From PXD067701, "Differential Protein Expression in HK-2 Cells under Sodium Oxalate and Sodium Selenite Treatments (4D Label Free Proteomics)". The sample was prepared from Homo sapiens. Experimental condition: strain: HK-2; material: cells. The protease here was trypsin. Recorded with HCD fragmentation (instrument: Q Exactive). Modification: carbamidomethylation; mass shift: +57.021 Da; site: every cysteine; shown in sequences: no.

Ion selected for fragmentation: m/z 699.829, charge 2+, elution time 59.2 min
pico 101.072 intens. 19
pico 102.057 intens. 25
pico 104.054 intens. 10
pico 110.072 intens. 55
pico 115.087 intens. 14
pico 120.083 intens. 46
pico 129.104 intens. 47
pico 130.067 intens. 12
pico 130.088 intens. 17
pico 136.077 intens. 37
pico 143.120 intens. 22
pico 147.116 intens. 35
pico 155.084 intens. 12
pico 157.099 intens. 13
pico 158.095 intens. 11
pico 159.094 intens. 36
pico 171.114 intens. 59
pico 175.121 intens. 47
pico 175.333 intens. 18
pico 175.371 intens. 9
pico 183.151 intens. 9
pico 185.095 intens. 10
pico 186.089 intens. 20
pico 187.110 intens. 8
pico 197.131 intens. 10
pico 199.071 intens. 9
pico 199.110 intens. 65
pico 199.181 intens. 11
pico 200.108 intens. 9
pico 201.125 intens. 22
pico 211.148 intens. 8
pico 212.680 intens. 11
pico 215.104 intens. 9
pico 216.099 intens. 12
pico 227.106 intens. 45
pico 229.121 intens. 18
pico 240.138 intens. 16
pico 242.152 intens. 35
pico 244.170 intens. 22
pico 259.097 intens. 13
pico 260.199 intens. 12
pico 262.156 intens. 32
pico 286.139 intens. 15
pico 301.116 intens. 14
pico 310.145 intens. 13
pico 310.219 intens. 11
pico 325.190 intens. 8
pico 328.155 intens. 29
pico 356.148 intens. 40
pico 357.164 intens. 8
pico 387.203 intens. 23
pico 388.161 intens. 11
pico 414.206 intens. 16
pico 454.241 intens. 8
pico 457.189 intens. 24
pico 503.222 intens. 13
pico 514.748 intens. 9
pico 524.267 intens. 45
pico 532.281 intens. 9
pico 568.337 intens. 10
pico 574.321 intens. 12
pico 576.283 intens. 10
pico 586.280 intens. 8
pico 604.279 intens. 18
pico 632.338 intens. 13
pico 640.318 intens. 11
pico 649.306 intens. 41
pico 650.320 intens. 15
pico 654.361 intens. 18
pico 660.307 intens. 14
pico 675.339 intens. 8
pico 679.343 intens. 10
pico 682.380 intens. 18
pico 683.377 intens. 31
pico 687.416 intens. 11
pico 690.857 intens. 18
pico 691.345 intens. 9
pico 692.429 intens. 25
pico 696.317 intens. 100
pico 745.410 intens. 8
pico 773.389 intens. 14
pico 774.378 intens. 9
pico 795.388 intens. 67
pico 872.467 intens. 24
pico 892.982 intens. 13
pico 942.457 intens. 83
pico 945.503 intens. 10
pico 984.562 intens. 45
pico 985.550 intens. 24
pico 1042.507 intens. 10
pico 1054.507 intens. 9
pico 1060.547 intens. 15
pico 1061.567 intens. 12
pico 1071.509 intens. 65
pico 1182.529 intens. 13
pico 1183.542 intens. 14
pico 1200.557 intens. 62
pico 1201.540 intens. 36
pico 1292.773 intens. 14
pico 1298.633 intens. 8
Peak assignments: 102.057: immonium E, 120.083: immonium F, 136.077: immonium Y, 158.095: y1-NH3, 159.094: immonium W, 171.114: a2, 175.121: y1, 199.110: b2, 310.145: b3-H2O, 328.155: b3, 356.148: internal-PEE, 503.222: internal-PEEF, 524.267: y3, 649.306: y10 2+, 696.317: y5, 795.388: y6, 942.457: y7, 1071.509: y8, 1182.529: y9-H2O, 1183.542: y9-H2O isotope, 1200.557: y9
Proposed sequence: TPEEFVGDYWR
Conf.: 0.99
Other contenders: none close
Share of listed intensity explained: 41%
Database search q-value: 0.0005
Protein: Protocadherin Fat 1 (FAT1, Q14517)
Position in protein: 3651-3661
Protein's organism: Homo sapiens
Measured neutral mass: 1397.643 Da
Order taken from the database: G7-D8, Y9-W10